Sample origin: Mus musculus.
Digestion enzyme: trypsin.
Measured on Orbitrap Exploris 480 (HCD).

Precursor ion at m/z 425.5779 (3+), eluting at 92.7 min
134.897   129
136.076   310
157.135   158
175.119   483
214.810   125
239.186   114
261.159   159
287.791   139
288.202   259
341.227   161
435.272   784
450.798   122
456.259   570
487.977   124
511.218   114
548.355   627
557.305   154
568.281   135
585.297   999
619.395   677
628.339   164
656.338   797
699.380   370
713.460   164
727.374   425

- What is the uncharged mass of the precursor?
  The value is 1273.712 Da, the product of (m/z − 1.00728) and 3.

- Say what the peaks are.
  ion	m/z
y1	175.12
y2	288.20
y3	435.27
y4	548.36
y5	619.40
b3	341.23
b4	456.26
b5	585.30
b6	656.34
b7	727.37
b5-NH3	568.28
a5	557.31
a6	628.34
a7	699.38
int(LF)	261.16

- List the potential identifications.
  RLADEAALFLR (prob. 0.99)

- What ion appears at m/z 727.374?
  m/z 727.374 = b7; the first 7 residues (RLADEAA), charge 1+.